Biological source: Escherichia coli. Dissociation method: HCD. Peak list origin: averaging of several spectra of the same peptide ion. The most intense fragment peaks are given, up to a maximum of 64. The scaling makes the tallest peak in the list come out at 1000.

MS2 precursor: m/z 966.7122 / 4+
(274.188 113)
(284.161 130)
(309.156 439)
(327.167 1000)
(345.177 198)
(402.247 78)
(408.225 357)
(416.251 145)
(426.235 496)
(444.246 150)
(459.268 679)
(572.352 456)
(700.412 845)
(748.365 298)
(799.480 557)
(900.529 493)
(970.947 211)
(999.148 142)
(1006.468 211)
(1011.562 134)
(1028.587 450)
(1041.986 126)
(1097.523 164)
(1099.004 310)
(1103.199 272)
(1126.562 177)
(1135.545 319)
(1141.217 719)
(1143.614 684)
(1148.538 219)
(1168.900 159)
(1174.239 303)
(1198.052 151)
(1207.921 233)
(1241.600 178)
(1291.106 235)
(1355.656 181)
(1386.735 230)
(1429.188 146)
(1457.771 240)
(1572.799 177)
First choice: PTT[Phospho]VN[Deamidated]GGTVHFKGEVVN[Deamidated]AAC[Carbamidomethyl]AVDAGSVDQTVQLGQVR
Certainty: 0.35
Other contenders: PT[Phospho]TVN[Deamidated]GGTVHFKGEVVN[Deamidated]AAC[Carbamidomethyl]AVDAGSVDQTVQLGQVR (0.35); PTTVN[Deamidated]GGT[Phospho]VHFKGEVVN[Deamidated]AAC[Carbamidomethyl]AVDAGSVDQTVQLGQVR (0.20)
Fragment assignments (top candidate): 274.188 = y2, 402.247 = y3, 459.268 = y4, 572.352 = y5, 700.412 = y6, 799.480 = y7, 900.529 = y8, 1011.562 = y9-NH3, 1028.587 = y9, 1143.614 = y10, 1386.735 = y13, 1457.771 = y14, 1572.799 = y15